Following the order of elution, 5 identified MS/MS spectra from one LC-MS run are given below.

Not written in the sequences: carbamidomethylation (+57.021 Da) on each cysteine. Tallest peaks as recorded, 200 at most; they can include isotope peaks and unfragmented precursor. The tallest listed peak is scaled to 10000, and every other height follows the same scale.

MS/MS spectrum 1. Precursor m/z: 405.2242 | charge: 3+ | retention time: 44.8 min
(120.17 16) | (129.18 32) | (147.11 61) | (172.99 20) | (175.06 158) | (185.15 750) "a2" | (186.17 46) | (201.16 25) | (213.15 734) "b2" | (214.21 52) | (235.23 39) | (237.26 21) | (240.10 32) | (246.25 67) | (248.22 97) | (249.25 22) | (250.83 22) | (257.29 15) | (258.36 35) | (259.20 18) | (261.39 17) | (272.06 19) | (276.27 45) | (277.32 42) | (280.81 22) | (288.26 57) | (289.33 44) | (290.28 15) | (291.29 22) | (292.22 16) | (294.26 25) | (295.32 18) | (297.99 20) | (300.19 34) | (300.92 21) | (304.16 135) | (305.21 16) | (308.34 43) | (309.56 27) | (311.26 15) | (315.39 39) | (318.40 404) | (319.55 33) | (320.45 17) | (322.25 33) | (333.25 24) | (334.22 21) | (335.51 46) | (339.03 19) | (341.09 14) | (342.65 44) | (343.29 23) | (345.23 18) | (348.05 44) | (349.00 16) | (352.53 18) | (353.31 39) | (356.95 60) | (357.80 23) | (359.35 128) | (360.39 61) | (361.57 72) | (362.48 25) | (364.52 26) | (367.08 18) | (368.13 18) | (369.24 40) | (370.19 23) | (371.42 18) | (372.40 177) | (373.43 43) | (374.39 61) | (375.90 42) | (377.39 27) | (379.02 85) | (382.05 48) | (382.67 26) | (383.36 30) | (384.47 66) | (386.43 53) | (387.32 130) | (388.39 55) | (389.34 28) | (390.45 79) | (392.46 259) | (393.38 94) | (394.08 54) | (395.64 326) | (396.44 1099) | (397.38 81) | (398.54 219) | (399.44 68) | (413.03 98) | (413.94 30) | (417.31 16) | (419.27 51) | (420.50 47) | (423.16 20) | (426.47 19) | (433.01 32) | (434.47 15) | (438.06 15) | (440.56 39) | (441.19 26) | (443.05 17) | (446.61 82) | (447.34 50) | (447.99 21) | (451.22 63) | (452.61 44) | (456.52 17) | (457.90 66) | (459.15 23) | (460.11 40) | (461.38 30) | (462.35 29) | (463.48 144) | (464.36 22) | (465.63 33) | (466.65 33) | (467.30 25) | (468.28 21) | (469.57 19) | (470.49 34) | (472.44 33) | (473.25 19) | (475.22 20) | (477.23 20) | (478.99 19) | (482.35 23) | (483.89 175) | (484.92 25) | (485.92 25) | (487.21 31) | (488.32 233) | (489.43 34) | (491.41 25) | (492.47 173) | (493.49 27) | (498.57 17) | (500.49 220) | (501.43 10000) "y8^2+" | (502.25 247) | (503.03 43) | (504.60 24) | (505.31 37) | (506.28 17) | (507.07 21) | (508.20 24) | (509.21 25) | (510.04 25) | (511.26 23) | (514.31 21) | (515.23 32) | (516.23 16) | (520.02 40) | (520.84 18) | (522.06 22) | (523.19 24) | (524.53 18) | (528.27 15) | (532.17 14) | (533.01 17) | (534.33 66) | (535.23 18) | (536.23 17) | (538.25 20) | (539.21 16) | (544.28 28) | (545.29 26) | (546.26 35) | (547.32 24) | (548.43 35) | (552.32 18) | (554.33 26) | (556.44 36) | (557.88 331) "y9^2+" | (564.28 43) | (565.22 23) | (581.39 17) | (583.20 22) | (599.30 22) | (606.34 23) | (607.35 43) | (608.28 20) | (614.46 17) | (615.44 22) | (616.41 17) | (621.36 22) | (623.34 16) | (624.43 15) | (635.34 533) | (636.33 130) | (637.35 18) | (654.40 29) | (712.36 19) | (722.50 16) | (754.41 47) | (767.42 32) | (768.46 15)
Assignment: VLPHLYNETK
Certainty: highly likely
PTMs: none | Precursor mass error: +0.4 ppm | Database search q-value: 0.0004

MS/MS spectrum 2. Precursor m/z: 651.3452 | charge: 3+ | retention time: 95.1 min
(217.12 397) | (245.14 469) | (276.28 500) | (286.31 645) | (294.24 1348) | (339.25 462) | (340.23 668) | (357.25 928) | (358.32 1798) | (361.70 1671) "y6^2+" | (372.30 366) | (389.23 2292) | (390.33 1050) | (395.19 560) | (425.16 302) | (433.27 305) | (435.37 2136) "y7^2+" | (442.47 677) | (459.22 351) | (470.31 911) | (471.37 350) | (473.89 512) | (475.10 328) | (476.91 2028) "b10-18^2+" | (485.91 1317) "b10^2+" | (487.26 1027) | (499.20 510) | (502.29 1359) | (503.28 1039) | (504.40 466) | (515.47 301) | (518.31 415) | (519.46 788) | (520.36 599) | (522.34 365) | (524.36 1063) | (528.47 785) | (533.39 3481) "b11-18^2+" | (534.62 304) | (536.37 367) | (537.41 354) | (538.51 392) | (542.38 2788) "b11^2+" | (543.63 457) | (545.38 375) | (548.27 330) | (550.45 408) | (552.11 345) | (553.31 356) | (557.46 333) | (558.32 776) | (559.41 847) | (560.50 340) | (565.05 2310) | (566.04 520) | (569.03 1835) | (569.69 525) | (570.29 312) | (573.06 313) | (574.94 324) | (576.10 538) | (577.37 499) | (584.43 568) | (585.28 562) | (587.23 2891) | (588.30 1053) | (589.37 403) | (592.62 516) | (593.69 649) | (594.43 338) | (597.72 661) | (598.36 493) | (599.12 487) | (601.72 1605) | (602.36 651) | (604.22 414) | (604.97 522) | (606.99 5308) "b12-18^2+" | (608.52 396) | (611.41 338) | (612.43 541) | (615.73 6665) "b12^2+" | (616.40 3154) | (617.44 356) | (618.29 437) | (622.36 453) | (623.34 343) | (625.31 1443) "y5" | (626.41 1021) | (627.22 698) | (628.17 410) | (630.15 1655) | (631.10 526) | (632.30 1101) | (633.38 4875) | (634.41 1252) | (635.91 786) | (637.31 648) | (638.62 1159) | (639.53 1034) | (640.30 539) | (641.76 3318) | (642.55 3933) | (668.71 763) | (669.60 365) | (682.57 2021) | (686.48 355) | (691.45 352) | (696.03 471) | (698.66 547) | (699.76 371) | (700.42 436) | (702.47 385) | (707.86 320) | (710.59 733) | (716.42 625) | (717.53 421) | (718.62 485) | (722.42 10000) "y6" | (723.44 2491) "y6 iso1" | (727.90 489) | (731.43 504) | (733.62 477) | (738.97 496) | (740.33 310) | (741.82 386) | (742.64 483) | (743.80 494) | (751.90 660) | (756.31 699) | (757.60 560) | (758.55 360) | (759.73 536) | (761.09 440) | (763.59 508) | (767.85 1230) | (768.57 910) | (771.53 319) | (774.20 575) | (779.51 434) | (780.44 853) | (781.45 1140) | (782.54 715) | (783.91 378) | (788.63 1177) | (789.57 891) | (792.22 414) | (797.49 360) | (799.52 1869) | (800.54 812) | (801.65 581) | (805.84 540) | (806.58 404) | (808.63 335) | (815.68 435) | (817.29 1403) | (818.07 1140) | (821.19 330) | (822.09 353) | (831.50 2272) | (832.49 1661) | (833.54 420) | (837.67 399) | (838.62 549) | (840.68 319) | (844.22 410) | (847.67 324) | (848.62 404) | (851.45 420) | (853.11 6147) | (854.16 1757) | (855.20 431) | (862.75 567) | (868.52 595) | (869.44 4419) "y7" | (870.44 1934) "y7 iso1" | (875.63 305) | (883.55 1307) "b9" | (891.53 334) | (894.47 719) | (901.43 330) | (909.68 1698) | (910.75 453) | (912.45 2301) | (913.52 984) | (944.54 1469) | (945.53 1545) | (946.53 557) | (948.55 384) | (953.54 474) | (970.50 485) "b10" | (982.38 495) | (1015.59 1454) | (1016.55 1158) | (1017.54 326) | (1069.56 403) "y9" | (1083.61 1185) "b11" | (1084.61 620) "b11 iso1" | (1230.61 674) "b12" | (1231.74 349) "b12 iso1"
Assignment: IGDRPGTSVSIFPSSIYR
Certainty: highly likely
PTMs: none | Precursor mass error: -1.3 ppm | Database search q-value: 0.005 | Protein's organism: Magallana gigas

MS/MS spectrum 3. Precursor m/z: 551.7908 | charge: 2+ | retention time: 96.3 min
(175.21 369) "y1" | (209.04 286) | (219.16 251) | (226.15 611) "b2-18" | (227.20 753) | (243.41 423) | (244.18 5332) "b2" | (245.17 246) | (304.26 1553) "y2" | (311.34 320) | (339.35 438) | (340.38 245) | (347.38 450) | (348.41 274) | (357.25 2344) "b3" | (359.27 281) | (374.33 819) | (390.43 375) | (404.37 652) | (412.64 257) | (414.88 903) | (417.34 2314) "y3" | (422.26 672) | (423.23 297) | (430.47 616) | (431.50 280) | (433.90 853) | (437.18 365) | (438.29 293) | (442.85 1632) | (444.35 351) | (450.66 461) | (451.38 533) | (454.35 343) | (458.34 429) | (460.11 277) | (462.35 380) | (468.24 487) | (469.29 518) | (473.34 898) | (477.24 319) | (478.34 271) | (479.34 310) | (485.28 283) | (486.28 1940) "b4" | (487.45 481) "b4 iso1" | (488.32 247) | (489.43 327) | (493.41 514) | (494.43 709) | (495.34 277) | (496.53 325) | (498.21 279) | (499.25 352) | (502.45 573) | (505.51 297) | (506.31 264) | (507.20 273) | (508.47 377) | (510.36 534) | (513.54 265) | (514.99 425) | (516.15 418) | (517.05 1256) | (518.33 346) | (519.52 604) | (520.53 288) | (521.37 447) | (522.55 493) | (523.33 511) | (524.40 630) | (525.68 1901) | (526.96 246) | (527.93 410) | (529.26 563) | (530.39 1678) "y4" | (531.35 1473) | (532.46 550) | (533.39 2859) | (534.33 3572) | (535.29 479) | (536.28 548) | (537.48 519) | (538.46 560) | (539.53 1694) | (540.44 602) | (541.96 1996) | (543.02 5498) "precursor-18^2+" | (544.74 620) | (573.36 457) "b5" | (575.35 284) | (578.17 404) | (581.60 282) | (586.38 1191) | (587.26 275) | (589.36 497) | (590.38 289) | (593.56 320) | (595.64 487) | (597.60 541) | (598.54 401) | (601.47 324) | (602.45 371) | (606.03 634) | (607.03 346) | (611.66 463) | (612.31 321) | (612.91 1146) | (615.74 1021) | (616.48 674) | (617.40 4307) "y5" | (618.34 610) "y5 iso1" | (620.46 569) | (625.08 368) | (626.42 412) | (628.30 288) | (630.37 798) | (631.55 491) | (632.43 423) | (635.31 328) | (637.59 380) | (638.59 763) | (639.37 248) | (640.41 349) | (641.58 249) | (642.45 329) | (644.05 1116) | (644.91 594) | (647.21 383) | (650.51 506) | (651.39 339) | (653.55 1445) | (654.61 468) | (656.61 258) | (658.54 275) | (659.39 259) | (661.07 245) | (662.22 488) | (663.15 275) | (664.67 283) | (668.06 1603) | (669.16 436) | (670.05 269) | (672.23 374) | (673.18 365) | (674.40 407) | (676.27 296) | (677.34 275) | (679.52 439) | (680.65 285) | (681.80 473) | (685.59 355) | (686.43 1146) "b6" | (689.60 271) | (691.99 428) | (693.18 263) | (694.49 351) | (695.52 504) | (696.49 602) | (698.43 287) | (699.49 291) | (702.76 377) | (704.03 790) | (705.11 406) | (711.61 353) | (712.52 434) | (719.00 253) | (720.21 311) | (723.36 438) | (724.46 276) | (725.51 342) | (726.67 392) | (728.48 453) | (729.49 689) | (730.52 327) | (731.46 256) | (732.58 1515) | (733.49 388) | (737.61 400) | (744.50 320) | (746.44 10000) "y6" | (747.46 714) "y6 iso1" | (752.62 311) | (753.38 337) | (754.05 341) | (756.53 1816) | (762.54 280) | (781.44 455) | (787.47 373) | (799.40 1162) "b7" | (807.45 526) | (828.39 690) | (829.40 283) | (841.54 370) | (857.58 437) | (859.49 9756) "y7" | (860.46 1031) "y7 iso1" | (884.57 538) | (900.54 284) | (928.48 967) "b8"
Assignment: DQIESLLER
Certainty: almost certain
PTMs: none | Precursor mass error: +0.4 ppm | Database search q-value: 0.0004

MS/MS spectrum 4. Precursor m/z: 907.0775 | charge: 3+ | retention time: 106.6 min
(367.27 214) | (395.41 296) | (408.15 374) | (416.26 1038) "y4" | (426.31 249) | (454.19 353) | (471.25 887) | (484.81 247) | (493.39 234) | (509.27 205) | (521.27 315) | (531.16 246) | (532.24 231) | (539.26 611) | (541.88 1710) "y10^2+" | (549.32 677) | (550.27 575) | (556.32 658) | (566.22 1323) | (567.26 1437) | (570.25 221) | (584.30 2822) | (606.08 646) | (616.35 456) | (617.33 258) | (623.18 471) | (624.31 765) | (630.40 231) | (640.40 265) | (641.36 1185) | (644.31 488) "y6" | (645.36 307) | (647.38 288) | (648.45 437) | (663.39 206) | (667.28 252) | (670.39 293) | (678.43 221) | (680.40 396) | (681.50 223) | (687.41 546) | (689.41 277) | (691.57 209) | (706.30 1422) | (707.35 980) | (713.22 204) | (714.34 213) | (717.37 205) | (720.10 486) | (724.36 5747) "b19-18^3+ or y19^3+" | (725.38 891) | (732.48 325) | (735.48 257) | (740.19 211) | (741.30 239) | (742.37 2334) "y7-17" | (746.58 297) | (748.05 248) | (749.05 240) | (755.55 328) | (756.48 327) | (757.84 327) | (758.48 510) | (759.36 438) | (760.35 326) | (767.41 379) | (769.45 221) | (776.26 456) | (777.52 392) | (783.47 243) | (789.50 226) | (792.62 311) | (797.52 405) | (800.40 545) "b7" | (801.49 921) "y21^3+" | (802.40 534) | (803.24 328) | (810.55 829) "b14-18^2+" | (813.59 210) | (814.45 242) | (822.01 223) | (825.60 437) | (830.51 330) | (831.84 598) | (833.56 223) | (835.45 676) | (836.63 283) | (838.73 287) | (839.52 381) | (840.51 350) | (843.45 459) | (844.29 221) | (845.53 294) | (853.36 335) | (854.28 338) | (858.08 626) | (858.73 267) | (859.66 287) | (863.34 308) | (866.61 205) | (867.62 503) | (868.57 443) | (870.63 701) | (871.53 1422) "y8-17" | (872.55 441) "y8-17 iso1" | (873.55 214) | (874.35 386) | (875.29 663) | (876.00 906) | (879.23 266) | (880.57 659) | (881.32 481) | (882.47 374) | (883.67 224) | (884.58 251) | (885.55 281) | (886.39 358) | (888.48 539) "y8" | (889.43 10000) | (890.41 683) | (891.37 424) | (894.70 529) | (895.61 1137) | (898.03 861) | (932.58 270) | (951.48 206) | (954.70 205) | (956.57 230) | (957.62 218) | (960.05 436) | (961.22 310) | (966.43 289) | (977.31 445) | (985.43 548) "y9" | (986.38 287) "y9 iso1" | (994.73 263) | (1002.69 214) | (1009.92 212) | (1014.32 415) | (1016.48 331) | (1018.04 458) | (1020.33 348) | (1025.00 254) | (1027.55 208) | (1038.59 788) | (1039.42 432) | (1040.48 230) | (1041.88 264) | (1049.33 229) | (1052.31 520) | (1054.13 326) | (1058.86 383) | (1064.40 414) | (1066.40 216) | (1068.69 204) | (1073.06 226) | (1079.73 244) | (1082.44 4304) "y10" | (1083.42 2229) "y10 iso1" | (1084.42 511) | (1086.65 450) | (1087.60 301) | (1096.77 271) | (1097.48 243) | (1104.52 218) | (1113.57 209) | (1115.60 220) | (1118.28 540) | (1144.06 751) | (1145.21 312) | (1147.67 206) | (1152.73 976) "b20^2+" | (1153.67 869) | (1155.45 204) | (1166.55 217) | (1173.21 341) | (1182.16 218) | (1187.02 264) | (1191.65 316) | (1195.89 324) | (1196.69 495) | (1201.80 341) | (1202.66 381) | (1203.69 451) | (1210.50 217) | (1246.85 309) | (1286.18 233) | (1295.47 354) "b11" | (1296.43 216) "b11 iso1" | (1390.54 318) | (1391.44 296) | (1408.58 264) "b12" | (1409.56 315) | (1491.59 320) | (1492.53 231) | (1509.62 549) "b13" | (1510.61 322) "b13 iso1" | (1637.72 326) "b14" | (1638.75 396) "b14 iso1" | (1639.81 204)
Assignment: FGIDDHDYMNSLTKPPEDIDSPGR
Certainty: almost certain
PTMs: none | Precursor mass error: -4.6 ppm | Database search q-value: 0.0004

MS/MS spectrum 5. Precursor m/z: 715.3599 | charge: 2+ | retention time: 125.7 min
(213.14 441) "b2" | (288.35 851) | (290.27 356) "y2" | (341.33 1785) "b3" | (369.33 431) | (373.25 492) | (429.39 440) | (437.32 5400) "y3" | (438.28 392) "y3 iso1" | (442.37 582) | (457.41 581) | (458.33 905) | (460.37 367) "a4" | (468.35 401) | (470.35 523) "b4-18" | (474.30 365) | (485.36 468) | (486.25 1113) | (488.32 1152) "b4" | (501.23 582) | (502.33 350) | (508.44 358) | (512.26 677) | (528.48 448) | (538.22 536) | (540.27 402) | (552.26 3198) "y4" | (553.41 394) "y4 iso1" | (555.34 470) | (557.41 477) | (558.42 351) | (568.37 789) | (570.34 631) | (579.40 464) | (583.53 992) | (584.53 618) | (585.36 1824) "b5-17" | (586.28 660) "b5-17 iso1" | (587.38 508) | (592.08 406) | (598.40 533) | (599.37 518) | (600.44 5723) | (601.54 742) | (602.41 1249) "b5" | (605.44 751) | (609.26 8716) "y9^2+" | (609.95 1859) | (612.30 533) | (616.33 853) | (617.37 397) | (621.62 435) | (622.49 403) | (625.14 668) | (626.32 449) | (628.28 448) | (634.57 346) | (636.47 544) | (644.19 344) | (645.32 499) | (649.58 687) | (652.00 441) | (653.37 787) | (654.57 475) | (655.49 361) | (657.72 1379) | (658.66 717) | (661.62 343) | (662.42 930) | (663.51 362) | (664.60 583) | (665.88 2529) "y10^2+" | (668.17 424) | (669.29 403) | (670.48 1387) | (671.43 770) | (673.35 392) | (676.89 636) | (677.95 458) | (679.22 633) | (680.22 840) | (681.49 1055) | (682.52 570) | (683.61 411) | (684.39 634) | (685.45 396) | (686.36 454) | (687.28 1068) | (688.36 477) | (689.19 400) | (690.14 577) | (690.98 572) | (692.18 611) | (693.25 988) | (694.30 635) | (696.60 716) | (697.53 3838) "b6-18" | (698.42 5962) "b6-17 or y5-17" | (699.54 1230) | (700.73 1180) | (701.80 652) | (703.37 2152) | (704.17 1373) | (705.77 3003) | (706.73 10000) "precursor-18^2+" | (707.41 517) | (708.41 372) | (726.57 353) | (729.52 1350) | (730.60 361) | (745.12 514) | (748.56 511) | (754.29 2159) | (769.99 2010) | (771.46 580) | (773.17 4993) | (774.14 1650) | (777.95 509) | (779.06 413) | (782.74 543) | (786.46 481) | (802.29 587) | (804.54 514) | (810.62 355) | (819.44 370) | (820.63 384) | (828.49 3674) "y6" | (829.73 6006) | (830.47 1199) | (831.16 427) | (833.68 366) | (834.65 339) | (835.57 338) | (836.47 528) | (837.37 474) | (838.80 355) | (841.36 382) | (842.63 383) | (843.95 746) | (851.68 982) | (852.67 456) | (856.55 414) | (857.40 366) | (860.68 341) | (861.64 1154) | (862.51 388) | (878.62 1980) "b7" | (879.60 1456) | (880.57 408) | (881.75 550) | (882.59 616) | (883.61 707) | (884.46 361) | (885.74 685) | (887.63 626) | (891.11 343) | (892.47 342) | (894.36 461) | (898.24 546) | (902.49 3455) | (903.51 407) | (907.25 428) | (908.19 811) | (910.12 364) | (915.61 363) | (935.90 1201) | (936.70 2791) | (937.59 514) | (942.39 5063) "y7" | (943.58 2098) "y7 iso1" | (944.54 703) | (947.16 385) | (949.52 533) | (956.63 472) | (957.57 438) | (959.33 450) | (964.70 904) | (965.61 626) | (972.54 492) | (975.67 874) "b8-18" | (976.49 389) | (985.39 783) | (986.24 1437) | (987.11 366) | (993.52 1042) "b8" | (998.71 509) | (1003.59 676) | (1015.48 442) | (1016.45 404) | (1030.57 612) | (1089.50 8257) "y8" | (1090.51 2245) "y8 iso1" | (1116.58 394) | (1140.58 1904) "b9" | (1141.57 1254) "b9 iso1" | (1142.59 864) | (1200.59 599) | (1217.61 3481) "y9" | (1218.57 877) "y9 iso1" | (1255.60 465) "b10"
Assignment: VLQFNIYDFDR
Certainty: almost certain
PTMs: none | Precursor mass error: +1.0 ppm | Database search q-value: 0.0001

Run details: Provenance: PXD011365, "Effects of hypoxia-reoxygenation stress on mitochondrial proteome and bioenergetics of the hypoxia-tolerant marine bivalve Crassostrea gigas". Taxon: Magallana gigas. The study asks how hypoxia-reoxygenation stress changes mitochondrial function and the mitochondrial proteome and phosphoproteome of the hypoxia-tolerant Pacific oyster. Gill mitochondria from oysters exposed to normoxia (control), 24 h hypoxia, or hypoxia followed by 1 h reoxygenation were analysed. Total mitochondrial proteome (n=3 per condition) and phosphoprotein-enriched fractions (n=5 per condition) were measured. Sample conditions: material: gill mitochondria; extract: phosphoprotein-enriched mitochondrial proteins. Protein digestion was performed with trypsin. MS/MS fragmentation: CID. MS2 resolution: low (0.5 m/z tolerance).